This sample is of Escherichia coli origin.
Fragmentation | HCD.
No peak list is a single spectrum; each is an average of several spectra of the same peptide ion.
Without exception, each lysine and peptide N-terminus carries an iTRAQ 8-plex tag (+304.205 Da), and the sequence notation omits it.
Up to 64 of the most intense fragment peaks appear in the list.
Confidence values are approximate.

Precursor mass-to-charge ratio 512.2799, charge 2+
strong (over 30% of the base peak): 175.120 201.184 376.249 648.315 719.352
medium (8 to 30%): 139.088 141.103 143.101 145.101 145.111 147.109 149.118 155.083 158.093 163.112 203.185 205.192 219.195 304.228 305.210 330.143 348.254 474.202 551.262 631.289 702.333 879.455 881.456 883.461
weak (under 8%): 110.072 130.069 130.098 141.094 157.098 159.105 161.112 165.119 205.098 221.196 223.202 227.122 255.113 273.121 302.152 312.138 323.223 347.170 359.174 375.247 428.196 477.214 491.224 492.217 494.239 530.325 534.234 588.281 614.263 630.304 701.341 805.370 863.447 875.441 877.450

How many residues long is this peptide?
Length: 7 residues.

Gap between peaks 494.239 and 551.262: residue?
Gap: 57.023 | Match: glycine (G) | Residue mass: 57.021

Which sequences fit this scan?
APGFGDR
ID confidence: secure, 99%

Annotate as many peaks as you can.
175.120,y1
648.315,y6
376.249,b1
551.262,y5
158.093,y1-NH3
155.083,internal-PG
305.210,tag ion
474.202,internal-PGFGD
631.289,y6-NH3
348.254,a1
330.143,y3-NH3
302.152,internal-PGF
530.325,b3
273.121,y2-NH3
347.170,y3
494.239,y4
359.174,internal-PGFG
477.214,y4-NH3
630.304,y6-H2O
205.098,internal-GF
534.234,y5-NH3

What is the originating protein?
Chaperonin GroEL (groEL, P0A6F5), residues 278 to 284.